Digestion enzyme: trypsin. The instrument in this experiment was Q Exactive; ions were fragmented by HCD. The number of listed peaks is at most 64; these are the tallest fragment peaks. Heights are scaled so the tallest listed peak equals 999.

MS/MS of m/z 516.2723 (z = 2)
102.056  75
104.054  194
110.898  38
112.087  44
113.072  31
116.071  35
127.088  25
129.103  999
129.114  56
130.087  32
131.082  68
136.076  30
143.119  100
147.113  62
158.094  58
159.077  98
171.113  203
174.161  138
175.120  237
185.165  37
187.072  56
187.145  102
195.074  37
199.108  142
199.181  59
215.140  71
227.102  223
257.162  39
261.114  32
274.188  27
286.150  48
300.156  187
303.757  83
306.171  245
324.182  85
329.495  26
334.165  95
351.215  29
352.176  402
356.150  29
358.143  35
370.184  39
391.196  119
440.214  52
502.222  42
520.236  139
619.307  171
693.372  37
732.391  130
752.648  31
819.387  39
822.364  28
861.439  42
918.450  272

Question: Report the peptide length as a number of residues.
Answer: It has 9 residues.

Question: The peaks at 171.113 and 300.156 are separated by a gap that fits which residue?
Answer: Observed 129.043, residue mass 129.043, matched to glutamate (E).

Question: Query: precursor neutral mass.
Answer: First m/z − 1.00728, then × 2: 1030.530 Da.

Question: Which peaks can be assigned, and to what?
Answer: 918.450 y8+, 175.120 y1+, 171.113 b2+, 300.156 b3+, 619.307 y5+, 520.236 y4+, 732.391 y6+, 391.196 y3+, 143.119 a2+, 102.056 E immonium, 158.094 y1-NH3+, 129.114 R immonium, 286.150 y2-H2O+, 112.087 R-NH3 immonium, 861.439 y7+, 502.222 y4-H2O+

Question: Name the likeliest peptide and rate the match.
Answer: IGELVESER
Confidence: 0.99

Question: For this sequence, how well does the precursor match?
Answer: The theoretical value, m/z 516.2720, yields a relative error of +0.5 ppm.

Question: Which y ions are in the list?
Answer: y1, y3, y4, y5, y6, y7 and y8.

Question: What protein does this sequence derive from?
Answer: Cytochrome b5 (Cyt-b5, Q9V4N3), residues 78 to 86 (shared; other genes: 1).